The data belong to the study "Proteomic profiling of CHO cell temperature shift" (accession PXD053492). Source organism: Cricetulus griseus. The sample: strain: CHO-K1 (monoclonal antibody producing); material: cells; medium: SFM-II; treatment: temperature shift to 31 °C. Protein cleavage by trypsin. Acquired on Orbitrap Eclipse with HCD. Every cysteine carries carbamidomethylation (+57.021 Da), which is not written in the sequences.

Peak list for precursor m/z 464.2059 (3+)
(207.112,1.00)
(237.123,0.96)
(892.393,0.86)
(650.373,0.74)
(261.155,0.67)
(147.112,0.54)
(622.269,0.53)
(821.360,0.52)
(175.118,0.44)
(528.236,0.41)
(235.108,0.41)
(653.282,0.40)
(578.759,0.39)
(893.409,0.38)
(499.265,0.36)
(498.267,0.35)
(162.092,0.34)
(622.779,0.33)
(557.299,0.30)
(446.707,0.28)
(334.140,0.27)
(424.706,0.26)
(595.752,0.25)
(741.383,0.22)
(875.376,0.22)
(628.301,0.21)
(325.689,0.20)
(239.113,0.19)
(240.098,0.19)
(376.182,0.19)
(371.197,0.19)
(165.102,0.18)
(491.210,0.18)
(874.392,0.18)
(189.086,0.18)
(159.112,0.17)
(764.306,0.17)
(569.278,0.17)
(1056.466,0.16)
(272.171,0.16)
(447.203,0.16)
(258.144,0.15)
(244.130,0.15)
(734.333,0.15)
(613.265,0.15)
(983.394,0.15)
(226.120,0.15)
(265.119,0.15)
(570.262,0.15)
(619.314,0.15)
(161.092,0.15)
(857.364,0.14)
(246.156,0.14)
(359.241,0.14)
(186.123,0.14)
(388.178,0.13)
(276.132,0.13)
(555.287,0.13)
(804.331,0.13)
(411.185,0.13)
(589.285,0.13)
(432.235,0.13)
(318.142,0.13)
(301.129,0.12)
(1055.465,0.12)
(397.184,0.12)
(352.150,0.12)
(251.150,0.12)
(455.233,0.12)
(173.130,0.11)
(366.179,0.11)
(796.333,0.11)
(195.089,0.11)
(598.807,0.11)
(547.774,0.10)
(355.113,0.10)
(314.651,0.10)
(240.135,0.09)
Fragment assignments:
147.112 → y1
161.092 → ST-CO internal
189.086 → ST internal
207.112 → a2
235.108 → b2
237.123 → TY-CO internal
244.130 → y2-NH3
261.155 → y2
265.119 → TY internal
318.142 → b3-H2O
334.140 → STY-H2O internal
352.150 → STY internal
376.182 → y3
411.185 → y7++
446.707 → y8++
491.210 → y4
528.236 → y9++
570.262 → b5
578.759 → y10++
613.265 → y11-H2O++
622.269 → y11++
734.333 → y6
804.331 → y7-NH3
821.360 → y7
874.392 → y8-H2O
875.376 → y8-NH3
892.393 → y8
1055.465 → y9
Interpretation: FSTYASDKDDNK
Match probability: 99%
Modified residues: none; Chemical formula: C59H87N15O24; Mass error: -6.4 ppm; Share of listed intensity explained: 49%; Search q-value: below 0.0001